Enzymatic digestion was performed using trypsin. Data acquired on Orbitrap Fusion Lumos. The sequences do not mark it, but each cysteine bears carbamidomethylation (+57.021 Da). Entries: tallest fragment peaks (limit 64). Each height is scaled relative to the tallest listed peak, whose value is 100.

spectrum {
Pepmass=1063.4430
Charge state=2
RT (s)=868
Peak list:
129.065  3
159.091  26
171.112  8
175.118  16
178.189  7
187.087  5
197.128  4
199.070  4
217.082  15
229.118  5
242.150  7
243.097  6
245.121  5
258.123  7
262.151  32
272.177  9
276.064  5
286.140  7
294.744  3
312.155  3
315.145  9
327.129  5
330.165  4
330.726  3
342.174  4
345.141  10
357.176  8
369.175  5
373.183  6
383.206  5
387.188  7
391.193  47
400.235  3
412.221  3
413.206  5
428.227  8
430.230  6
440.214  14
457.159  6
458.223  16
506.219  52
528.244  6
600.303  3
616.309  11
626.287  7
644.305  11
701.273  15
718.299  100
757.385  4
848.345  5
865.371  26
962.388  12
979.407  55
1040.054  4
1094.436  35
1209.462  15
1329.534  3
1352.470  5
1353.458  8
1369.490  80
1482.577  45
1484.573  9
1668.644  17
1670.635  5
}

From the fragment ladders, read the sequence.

The precursor sits at m/z 1063.4430 with charge 2+, so the neutral mass is 2124.871 Da.

y ions: C-terminus first, starting mass water plus a proton (19.018):
y1 175.118: +156.100 = R
y2 262.151: +87.033 = S
y3 391.193: +129.042 = E
y4 506.219: +115.026 = D
y6 718.299: +212.080 = maybe D + P; order not shown
y7 865.371: +147.072 = F
y8 979.407: +114.036 = N
y9 1094.436: +115.029 = D
y10 1209.462: +115.026 = D
y11 1369.490: +160.028 = C(+57.02)
y12 1482.577: +113.087 = L/I
y13 1668.644: +186.067 = W
From the last y ion to the whole peptide (MH+): 457.23 = an unread stretch

b series, read from the N-terminus, starting from a proton (1.007):
b2 217.082: +216.075 = maybe D + T, or E + S; order not shown
b3 330.165: +113.083 = L/I
b4 387.188: +57.023 = G
b5 458.223: +71.035 = A
b6 644.305: +186.082 = W
b7 757.385: +113.080 = L/I

Reading, N- to C-terminus: (216.075 Da)LGAWLCDDNF(212.080 Da)DESR (unresolved stretches are given as masses). L = Leu or Ile.

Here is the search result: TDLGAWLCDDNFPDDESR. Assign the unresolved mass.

216.075 Da is TD, whose residues add up to 216.075.
212.080 Da is PD, whose residues add up to 212.080.
The peptide's calculated mass is 2124.869 Da.

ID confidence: secure, 99%
Peak labels:
- GA internal, 129.065
- imm W, 159.091
- LG internal, 171.112
- y1, 175.118
- b2-H2O, 199.070
- b2, 217.082
- DL internal, 229.118
- LGA internal, 242.150
- y2-NH3, 245.121
- AW internal, 258.123
- y2, 262.151
- CD internal, 276.064
- DLG internal, 286.140
- b3-H2O, 312.155
- GAW internal, 315.145
- b3, 330.165
- DLGA internal, 357.176
- b4-H2O, 369.175
- y3-H2O, 373.183
- b4, 387.188
- y3, 391.193
- LGAW internal, 428.227
- a5, 430.230
- b5-H2O, 440.214
- PDDE internal, 457.159
- b5, 458.223
- y4, 506.219
- a6, 616.309
- b6-H2O, 626.287
- b6, 644.305
- y6-NH3, 701.273
- y6, 718.299
- b7, 757.385
- y7-NH3, 848.345
- y7, 865.371
- y8-NH3, 962.388
- y8, 979.407
- y9, 1094.436
- y10, 1209.462
- y11-NH3, 1352.470
- y11, 1369.490
- y12, 1482.577
- y13, 1668.644